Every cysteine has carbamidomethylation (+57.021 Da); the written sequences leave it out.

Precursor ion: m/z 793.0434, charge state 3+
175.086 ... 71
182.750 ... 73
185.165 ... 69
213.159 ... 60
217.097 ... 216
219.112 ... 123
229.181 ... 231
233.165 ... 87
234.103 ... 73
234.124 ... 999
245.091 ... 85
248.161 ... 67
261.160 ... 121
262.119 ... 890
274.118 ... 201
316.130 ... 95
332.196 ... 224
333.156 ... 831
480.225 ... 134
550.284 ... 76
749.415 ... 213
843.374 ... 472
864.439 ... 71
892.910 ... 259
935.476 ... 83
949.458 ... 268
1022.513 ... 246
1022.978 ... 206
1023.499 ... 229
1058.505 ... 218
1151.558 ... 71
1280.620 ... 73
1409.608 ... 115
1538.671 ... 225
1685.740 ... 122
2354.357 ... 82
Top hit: NFAFIVFEEEESADKASSQTK - almost certain
Modified residues: none
Molecular formula: C105H157N25O38
Calculated mass: 2376.1121 Da
Precursor error: -1.6 ppm
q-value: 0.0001
Protein match: RRM domain-containing protein (sqd-1, Q4W5P0)
Species: Caenorhabditis elegans
Neutral mass: 2376.108 Da
Residues whose order the peaks leave open: N1-F2, K15-A16, S17-Q19, T20-K21
Ions assigned: 185.165 is IV-CO internal; 213.159 is IV internal; 219.112 is FA internal; 233.165 is FI-CO internal; 234.124 is a2; 245.091 is b2-NH3; 248.161 is y2; 261.160 is FI internal; 262.119 is b2; 316.130 is b3-NH3; 332.196 is AFI internal; 333.156 is b3; 480.225 is b4; 550.284 is y5; 749.415 is y7; 843.374 is y15^2; 864.439 is y8; 892.910 is y16^2; 935.476 is y9; 949.458 is y17^2; 1022.513 is y10; 1022.978 is y18^2; 1058.505 is y19^2; 1151.558 is y11; 1280.620 is y12; 1538.671 is y14; 1685.740 is y15

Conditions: Sample species: Caenorhabditis elegans. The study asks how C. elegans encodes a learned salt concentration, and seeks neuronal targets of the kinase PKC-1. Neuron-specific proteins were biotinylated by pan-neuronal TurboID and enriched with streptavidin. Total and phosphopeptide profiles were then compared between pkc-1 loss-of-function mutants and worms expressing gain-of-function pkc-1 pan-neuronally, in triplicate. The sample: material: whole animals, neuronal proteins labelled by TurboID; genotype: pkc-1(nj3) loss of function; pan-neuronal TurboID; time: young adult; extract: streptavidin-enriched proteins, total peptides. Protein digestion was performed with trypsin. Mass spectrometer: Q Exactive HF. Fragmentation method: HCD.